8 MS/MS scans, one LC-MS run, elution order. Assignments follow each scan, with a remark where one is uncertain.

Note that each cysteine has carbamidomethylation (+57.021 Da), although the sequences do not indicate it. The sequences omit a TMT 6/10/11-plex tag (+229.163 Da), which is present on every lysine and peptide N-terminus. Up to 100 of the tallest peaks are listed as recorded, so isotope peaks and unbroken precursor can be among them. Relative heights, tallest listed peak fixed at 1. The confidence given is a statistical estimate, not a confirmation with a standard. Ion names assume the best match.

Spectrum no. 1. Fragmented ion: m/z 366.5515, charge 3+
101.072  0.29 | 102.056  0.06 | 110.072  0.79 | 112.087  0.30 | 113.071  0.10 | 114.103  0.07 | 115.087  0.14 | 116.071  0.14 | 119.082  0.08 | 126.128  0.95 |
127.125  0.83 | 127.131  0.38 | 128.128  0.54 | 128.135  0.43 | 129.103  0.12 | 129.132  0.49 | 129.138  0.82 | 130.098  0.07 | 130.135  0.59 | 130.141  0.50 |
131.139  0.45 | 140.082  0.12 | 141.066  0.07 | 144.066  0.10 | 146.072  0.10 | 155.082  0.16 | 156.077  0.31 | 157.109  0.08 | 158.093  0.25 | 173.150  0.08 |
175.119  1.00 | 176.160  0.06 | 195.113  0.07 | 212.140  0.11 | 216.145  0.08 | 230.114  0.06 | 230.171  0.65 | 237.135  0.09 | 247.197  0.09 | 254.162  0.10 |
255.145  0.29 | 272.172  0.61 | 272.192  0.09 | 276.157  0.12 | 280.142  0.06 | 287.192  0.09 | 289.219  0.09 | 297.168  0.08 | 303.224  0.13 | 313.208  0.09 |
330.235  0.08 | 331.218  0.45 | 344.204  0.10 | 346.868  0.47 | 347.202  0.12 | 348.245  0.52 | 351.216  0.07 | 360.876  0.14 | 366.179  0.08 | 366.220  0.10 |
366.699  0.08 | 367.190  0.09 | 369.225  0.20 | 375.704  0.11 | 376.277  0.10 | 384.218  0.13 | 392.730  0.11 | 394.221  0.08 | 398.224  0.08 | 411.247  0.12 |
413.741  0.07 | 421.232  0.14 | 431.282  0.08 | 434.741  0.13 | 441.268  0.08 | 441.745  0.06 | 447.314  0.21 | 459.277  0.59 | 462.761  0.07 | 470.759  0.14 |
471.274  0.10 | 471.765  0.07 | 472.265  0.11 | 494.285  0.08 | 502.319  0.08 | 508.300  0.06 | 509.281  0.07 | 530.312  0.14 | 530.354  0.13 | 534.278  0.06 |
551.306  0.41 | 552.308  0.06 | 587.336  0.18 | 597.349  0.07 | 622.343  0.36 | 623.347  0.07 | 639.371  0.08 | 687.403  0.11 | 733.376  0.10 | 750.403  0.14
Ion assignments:
y1	175.119
tag reporter	126.128
tag reporter	127.125
tag reporter	129.138
tag ion	230.171
y4	459.277
tag reporter	130.135
tag reporter	128.128
tag reporter	130.141
tag reporter	129.132
b1	331.218
tag reporter	131.139
tag reporter	128.135
tag reporter	127.131
Imm-R-NH3	112.087
y1-NH3	158.093
y8-NH3	750.403
precursor-NH3+++	360.876
y8++	384.218
a1	303.224
y8-NH3++	375.704
y2-H2O	313.208
y1-H2O	157.109
y4-H2O	441.268
b5	639.371
Putative peptide: TPGPGAGRR
How sure: 80%

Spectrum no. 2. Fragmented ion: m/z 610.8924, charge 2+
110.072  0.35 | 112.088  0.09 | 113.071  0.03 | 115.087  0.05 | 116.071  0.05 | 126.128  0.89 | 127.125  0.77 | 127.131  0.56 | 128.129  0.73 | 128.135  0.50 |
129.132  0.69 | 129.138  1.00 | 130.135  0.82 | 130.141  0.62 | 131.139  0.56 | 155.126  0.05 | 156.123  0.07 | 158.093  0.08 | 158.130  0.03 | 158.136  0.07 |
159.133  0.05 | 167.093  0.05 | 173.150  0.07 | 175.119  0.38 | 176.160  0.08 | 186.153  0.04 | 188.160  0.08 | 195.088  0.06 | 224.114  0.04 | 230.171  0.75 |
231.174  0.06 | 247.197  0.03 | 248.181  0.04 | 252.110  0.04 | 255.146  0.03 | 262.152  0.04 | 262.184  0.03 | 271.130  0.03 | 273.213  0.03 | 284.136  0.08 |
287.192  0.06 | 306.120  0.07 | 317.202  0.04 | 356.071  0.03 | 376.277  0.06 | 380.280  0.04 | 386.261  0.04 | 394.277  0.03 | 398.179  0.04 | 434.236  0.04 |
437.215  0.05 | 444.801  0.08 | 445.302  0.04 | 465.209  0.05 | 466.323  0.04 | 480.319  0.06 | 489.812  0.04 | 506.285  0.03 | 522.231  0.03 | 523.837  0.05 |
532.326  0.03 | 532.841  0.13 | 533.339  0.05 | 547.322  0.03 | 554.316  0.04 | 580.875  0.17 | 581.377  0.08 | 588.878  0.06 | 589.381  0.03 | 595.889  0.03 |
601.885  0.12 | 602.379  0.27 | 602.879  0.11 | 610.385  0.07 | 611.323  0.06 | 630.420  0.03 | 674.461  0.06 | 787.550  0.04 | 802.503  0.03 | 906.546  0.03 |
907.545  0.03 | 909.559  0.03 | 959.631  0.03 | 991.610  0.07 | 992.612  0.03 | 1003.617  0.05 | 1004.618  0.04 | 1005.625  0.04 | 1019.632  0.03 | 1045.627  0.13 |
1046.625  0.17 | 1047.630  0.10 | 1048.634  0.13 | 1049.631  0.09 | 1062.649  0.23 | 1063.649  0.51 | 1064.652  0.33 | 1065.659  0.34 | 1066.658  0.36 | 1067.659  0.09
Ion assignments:
tag reporter	129.138
tag reporter	126.128
tag reporter	130.135
tag reporter	127.125
tag ion	230.171
tag reporter	128.129
tag reporter	129.132
tag reporter	130.141
tag reporter	131.139
tag reporter	127.131
tag reporter	128.135
y1	175.119
precursor-NH3++	602.379
precursor-H2O++	601.885
precursor-NH3++ isotope	602.879
Imm-R-NH3	112.088
y1-NH3	158.093
b4++	444.801
b5++	480.319
tag ion isotope	231.174
b2	674.461
b6++	523.837
b4++ isotope	445.302
y2	262.152
y4	434.236
b3	787.550
b1	317.202
b5	959.631
y5	547.322
Putative peptide: SKITASR
How sure: 70%
Lower-ranked matches: SKLTASR, 30%

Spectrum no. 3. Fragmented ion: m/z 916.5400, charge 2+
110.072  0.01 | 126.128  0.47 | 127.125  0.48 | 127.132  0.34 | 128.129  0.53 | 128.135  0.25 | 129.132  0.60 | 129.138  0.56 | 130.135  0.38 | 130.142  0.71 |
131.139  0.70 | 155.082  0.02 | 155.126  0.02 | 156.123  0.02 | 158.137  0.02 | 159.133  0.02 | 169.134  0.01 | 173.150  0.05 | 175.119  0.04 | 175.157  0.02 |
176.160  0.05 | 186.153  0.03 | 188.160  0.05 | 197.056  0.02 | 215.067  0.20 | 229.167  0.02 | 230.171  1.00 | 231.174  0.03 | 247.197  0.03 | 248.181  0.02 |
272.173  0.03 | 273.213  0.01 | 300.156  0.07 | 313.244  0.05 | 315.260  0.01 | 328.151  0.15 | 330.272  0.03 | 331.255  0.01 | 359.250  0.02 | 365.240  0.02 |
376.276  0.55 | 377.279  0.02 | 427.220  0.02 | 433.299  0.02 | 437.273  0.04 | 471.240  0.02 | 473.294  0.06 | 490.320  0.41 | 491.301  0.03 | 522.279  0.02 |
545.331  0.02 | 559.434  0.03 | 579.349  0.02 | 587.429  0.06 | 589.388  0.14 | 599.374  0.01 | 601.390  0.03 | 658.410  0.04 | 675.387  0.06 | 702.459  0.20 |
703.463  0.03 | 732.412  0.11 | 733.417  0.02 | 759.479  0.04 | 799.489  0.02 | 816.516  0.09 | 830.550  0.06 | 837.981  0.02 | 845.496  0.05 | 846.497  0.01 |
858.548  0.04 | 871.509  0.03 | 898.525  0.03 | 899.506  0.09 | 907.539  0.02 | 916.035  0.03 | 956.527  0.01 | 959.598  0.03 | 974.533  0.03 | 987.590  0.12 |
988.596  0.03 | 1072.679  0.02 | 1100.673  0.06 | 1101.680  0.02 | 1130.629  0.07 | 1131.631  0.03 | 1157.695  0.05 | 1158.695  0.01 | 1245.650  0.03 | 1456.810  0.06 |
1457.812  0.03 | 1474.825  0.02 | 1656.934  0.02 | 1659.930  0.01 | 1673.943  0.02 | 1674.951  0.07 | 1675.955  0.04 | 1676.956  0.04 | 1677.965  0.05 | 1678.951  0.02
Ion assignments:
tag ion	230.171
tag reporter	130.142
tag reporter	131.139
tag reporter	129.132
tag reporter	129.138
y1	376.276
tag reporter	128.129
tag reporter	127.125
tag reporter	126.128
tag reporter	130.135
tag reporter	127.132
tag reporter	128.135
b2	702.459
b5	987.590
y5	732.412
internal ELG	300.156
y9	1130.629
b1	587.429
y2-H2O	473.294
b10	1456.810
y4	675.387
b6	1100.673
a4	830.550
y6	845.496
b7	1157.695
b4	858.548
b3	759.479
b2 isotope	703.463
a5	959.598
b5 isotope	988.596
b10 isotope	1457.812
tag ion isotope	231.174
y7	974.533
a1	559.434
y2	491.301
y9 isotope	1131.631
y10	1245.650
y1 isotope	377.279
a6	1072.679
y5 isotope	733.417
precursor-H2O++	907.539
y1-NH3	359.250
b6 isotope	1101.680
b7++	579.349
y7-H2O	956.527
b7 isotope	1158.695
y6 isotope	846.497
Putative peptide: KDGVELGPSDK
How sure: 99%
Elemental formula: C72[13C]12H141N16[15N]3O25 | Precursor mass error: -0.3 ppm | From protein: Obscurin (Obscn, A2AAJ9) | Taxon: Mus musculus

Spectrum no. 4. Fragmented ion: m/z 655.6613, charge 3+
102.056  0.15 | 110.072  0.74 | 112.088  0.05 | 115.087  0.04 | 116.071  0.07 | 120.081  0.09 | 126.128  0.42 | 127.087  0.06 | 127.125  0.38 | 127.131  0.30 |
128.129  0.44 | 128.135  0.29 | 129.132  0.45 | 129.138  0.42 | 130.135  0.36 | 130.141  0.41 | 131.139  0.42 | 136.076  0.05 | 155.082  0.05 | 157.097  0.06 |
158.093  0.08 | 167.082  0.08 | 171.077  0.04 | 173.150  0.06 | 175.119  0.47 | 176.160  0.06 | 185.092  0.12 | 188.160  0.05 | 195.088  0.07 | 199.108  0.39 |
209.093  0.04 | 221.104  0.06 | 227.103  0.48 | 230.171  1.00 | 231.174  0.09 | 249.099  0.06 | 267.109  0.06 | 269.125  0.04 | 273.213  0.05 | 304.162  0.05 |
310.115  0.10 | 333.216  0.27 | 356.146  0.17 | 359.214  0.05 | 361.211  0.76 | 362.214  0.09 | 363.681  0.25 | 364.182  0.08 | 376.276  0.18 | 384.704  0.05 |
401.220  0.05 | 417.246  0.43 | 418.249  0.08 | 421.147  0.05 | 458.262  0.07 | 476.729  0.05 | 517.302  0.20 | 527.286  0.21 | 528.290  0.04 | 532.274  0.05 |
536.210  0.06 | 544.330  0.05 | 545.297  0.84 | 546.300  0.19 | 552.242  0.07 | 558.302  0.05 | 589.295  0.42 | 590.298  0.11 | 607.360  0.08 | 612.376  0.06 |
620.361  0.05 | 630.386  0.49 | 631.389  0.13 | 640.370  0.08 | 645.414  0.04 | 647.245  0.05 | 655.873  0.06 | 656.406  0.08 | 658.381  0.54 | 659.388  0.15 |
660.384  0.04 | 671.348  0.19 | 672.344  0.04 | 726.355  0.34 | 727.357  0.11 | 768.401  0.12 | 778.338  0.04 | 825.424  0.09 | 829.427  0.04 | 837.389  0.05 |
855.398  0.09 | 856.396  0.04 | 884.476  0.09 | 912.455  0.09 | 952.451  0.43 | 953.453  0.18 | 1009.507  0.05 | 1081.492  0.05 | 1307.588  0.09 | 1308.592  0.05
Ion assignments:
tag ion	230.171
b3	545.297
b1	361.211
Imm-H	110.072
b4	658.381
a4	630.386
internal PE	227.103
y1	175.119
tag reporter	129.132
tag reporter	128.129
y3	417.246
y8	952.451
tag reporter	129.138
tag reporter	131.139
y5	589.295
tag reporter	126.128
tag reporter	130.141
internal PE-CO	199.108
tag reporter	127.125
tag reporter	130.135
y6	726.355
tag reporter	127.131
tag reporter	128.135
a1	333.216
y6++	363.681
b3-H2O	527.286
a3	517.302
b3 isotope	546.300
y8 isotope	953.453
internal PEE	356.146
Imm-E	102.056
b4 isotope	659.388
a4 isotope	631.389
internal PS	185.092
y5 isotope	590.298
y6 isotope	727.357
internal HGD	310.115
y7	855.398
tag ion isotope	231.174
b1 isotope	362.214
y11	1307.588
b6	884.476
b4-H2O	640.370
y3 isotope	418.249
y6++ isotope	364.182
y1-NH3	158.093
internal PS-H2O	167.082
b2	458.262
internal HG	195.088
internal PS-CO	157.097
internal EH-H2O	249.099
internal PEHGD	536.210
internal EH	267.109
y8++	476.729
y9	1081.492
y11 isotope	1308.592
Imm-R-NH3	112.088
y4	532.274
y2	304.162
y7-H2O	837.389
y7 isotope	856.396
b3-H2O isotope	528.290
internal PE-H2O	209.093
Putative peptide: MPSIPEEPEHGDLER
How sure: 99%
Elemental formula: C81[13C]4H134N21[15N]O29S | Precursor mass error: +5.5 ppm | From protein: Striated muscle-specific serine/threonine-protein kinase (Speg, Q62407) | Taxon: Mus musculus

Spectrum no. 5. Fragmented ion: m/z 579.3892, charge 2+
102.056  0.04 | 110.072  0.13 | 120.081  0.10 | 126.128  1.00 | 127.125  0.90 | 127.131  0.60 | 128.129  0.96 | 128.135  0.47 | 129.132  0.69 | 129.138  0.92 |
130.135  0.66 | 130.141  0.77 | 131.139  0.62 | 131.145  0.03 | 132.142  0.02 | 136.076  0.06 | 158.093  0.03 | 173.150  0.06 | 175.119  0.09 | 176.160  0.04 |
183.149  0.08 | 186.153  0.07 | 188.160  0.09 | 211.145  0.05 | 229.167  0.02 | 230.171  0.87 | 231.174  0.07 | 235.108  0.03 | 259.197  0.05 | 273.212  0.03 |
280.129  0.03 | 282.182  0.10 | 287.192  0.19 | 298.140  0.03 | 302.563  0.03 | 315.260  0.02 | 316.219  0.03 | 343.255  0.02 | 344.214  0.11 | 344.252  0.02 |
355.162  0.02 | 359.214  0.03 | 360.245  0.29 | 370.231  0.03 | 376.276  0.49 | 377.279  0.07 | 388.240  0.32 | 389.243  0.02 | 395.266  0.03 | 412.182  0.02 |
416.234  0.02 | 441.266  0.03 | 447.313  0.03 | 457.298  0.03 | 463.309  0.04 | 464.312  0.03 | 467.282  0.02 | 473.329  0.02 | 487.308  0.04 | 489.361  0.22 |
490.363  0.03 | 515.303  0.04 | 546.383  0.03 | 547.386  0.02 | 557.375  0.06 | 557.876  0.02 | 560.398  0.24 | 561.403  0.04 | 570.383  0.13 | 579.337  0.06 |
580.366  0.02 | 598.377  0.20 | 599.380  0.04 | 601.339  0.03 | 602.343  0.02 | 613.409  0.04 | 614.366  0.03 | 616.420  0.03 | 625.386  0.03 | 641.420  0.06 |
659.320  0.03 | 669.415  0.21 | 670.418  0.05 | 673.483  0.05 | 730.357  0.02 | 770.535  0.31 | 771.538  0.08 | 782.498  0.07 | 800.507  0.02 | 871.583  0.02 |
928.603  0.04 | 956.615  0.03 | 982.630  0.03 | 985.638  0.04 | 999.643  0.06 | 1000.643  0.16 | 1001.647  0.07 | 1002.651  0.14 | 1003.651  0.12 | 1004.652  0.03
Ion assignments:
tag reporter	126.128
tag reporter	128.129
tag reporter	129.138
tag reporter	127.125
tag ion	230.171
tag reporter	130.141
tag reporter	129.132
tag reporter	130.135
tag reporter	131.139
tag reporter	127.131
y1	376.276
tag reporter	128.135
b2	388.240
y5	770.535
a2	360.245
y3	560.398
y2	489.361
b5	669.415
b4	598.377
b1	287.192
precursor-H2O++	570.383
internal PLA	282.182
y5 isotope	771.538
internal PL-CO	183.149
y1 isotope	377.279
b6	782.498
tag ion isotope	231.174
a5	641.420
y4	673.483
internal PL	211.145
a1	259.197
b5 isotope	670.418
b4 isotope	599.380
y3 isotope	561.403
y2 isotope	490.363
b2-H2O	370.231
a3	457.298
tag reporter	131.145
internal PLAL	395.266
b2 isotope	389.243
b3-H2O	467.282
tag reporter isotope	132.142
y6	871.583
Putative peptide: GTPLALK
How sure: 99%
Elemental formula: C48[13C]8H98N10[15N]2O13 | Precursor mass error: +4.6 ppm | From protein: Serine/threonine-protein kinase SBK2 (Sbk2, P0C5K1) | Taxon: Mus musculus

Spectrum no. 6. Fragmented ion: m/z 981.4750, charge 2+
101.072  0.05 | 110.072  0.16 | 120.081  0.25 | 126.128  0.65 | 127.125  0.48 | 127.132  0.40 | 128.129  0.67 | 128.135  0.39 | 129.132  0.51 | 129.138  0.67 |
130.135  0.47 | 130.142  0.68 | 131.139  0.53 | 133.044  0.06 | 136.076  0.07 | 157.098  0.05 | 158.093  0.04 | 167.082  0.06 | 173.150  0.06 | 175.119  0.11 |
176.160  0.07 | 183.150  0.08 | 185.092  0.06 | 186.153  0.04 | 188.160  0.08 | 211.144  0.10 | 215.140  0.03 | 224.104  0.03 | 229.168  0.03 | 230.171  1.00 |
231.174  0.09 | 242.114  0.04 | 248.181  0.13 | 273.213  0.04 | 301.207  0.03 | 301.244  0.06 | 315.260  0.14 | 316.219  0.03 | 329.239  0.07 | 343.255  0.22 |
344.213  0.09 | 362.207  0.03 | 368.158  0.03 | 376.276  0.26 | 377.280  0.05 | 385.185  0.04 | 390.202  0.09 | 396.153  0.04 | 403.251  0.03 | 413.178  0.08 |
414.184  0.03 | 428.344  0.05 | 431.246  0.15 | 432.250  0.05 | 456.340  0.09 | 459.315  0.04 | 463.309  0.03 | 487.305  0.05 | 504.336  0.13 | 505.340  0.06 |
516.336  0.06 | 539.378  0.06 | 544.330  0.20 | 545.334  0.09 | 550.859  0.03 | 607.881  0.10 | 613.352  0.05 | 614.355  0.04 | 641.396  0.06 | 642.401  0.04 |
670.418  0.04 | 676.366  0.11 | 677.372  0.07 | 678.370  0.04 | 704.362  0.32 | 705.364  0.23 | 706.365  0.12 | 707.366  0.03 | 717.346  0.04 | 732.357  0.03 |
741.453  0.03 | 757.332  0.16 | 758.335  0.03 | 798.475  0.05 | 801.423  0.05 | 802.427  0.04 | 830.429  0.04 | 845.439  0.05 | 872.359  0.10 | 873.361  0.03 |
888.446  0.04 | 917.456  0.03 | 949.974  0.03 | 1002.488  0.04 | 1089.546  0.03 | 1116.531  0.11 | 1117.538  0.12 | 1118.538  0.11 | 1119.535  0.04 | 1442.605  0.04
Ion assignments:
tag ion	230.171
tag reporter	130.142
tag reporter	128.129
tag reporter	129.138
tag reporter	126.128
tag reporter	131.139
tag reporter	129.132
tag reporter	127.125
tag reporter	130.135
tag reporter	127.132
tag reporter	128.135
b1	343.255
y6	757.332
a1	315.260
y1	175.119
y7	872.359
b2	456.340
tag ion isotope	231.174
Imm-Y	136.076
Imm-C(cam)	133.044
b3-CH4SO	539.378
a2	428.344
b6-CH4SO	798.475
y1-NH3	158.093
y13-CH4SO	1442.605
b4-CH4SO	670.418
b5-CH4SO	741.453
y6 isotope	758.335
y7 isotope	873.361
Putative peptide: LLM(ox)MAGIDDCYTSAR
How sure: 80%
Lower-ranked matches: LLMM(ox)AGIDDCYTSAR, 10%

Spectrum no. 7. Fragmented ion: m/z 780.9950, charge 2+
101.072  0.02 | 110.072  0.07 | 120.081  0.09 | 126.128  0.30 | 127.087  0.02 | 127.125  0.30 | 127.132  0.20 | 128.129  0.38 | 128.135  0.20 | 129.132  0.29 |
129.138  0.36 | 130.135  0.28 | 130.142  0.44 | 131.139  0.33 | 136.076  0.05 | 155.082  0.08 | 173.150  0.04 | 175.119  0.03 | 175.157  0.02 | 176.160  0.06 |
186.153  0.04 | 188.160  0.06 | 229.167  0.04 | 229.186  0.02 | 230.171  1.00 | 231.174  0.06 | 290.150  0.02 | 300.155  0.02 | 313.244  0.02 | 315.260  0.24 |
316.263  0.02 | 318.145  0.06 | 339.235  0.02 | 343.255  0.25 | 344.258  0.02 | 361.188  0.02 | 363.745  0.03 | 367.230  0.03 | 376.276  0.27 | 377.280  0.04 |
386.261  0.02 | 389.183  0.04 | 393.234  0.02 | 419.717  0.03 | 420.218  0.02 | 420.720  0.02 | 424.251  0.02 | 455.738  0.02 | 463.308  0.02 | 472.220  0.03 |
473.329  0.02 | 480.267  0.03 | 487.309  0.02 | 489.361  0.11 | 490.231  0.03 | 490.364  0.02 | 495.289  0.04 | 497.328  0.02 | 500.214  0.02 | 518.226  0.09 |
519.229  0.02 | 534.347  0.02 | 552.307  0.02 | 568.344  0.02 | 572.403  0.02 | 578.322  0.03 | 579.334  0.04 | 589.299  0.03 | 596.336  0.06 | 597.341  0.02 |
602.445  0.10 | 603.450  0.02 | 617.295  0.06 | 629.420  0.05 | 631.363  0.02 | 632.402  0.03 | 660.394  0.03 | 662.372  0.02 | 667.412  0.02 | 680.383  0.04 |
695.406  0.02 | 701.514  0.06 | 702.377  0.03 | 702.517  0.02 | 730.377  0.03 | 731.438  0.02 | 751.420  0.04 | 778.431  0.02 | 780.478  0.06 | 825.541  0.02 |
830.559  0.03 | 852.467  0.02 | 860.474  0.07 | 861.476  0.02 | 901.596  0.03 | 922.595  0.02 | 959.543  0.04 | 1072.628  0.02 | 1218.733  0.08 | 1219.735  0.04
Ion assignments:
tag ion	230.171
tag reporter	130.142
tag reporter	128.129
tag reporter	129.138
tag reporter	131.139
tag reporter	127.125
tag reporter	126.128
tag reporter	129.132
tag reporter	130.135
y1	376.276
b1	343.255
a1	315.260
tag reporter	128.135
tag reporter	127.132
y2	489.361
y3	602.445
internal PGYAE	518.226
y9	1218.733
b6	860.474
internal PGY	318.145
tag ion isotope	231.174
y4	701.514
internal PGYAEV	617.295
Imm-Y	136.076
internal PGYA	389.183
y1 isotope	377.280
y9 isotope	1219.735
b7	959.543
y6	901.596
b4	660.394
y5	830.559
a4	632.402
b1 isotope	344.258
b6 isotope	861.476
b8	1072.628
a1 isotope	316.263
b3	497.328
y2 isotope	490.364
b5	731.438
y3 isotope	603.450
internal AEV	300.155
internal PGYAE isotope	519.229
y4 isotope	702.517
Putative peptide: LPGYAEVLLK
How sure: 99%
Elemental formula: C69[13C]8H127N13[15N]2O18 | Precursor mass error: +4.0 ppm | From protein: Dual E2 ubiquitin-conjugating enzyme/E3 ubiquitin-protein ligase BIRC6 (Birc6, O88738) | Taxon: Mus musculus

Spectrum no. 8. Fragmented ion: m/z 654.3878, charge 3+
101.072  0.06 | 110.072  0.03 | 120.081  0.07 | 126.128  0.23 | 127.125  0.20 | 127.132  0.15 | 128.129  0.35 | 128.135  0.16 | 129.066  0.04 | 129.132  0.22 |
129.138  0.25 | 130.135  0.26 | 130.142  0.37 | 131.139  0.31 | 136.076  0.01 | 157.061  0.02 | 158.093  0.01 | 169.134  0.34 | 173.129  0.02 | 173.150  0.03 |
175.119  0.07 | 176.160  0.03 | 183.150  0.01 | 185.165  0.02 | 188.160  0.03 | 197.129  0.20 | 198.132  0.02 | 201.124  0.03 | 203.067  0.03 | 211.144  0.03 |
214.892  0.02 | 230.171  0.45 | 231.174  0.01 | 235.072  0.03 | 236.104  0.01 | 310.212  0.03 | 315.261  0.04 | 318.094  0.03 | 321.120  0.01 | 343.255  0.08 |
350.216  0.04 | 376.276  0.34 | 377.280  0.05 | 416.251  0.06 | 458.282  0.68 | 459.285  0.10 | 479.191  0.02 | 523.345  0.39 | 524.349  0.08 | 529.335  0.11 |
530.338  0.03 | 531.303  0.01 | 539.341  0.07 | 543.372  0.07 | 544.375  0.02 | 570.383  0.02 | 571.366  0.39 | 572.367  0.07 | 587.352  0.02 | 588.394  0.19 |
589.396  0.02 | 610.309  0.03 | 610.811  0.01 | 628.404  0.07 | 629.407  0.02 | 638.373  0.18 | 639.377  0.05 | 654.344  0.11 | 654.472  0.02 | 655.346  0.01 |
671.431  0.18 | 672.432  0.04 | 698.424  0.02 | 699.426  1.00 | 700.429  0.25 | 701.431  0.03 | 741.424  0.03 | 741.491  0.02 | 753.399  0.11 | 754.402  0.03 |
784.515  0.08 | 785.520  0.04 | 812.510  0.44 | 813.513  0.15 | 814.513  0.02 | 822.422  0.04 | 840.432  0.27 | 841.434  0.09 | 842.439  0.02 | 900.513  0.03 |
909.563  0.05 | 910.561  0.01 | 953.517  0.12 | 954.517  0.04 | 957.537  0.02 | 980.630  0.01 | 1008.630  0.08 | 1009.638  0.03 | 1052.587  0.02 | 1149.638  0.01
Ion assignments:
b4	699.426
b2	458.282
tag ion	230.171
b5	812.510
y2	523.345
b3	571.366
tag reporter	130.142
tag reporter	128.129
internal PV-CO	169.134
y1	376.276
tag reporter	131.139
y5	840.432
tag reporter	130.135
b4 isotope	700.429
tag reporter	129.138
tag reporter	126.128
tag reporter	129.132
internal PV	197.129
tag reporter	127.125
y3	638.373
a4	671.431
tag reporter	128.135
b5 isotope	813.513
tag reporter	127.132
y6	953.517
y4	753.399
b2 isotope	459.285
y5 isotope	841.434
a5	784.515
y2 isotope	524.349
b1	343.255
b7	1008.630
a3	543.372
Imm-F	120.081
b3 isotope	572.367
Imm-Q	101.072
y3 isotope	639.377
b6	909.563
y1 isotope	377.280
a1	315.261
a5 isotope	785.520
a4 isotope	672.432
y6 isotope	954.517
y5-H2O	822.422
internal IS	201.124
internal SD	203.067
internal SDD	318.094
y4 isotope	754.402
b7 isotope	1009.638
internal LPV	310.212
b4 2nd isotope	701.431
internal LP	211.144
b5 2nd isotope	814.513
internal PV isotope	198.132
y5 2nd isotope	842.439
y7	1052.587
a3 isotope	544.375
internal IS-CO	173.129
b6 isotope	910.561
y8	1149.638
tag ion isotope	231.174
internal LP-CO	183.150
a7	980.630
Putative peptide: LDIQLPVISDDFK
How sure: 99%
Elemental formula: C85[13C]8H151N17[15N]2O26 | Precursor mass error: +6.6 ppm | From protein: Tripartite motif-containing protein 72 (Trim72, Q1XH17) | Taxon: Mus musculus

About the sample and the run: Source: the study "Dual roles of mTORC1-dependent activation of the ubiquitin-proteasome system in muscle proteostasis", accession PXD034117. Species sampled: Mus musculus. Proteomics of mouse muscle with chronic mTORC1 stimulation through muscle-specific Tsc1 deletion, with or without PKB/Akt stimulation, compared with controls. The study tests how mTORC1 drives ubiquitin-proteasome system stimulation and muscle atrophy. Sample conditions: material: skeletal muscle. Protease used: trypsin. Instrument | Q Exactive HF.